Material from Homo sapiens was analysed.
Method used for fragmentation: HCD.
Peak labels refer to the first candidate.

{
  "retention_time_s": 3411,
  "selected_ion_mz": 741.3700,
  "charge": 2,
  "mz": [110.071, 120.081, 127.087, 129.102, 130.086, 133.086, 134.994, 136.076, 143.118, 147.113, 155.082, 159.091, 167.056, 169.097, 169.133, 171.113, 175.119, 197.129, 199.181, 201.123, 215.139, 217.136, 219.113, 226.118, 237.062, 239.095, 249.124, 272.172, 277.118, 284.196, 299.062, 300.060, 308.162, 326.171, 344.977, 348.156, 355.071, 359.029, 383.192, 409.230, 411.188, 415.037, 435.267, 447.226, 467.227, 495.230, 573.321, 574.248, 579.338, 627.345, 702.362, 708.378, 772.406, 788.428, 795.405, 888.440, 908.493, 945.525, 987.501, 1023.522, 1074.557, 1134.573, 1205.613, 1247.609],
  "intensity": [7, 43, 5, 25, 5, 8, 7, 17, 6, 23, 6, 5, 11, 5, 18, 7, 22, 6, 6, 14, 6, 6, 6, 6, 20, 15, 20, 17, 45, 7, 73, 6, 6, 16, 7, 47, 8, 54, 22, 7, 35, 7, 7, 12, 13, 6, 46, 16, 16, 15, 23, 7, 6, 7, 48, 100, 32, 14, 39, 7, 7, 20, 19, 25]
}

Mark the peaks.
120.081 is imm. F, 159.091 is imm. W, 175.119 is y1+, 249.124 is a2+, 277.118 is b2+, 348.156 is b3+, 447.226 is internal-EAFV, 467.227 is a4+, 495.230 is b4+, 573.321 is y5+, 702.362 is y6+, 888.440 is y7+, 987.501 is y8+, 1134.573 is y9+, 1205.613 is y10+

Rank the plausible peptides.
1. FEAFVWEPAMVR, almost certain

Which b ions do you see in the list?
b2, b3 and b4.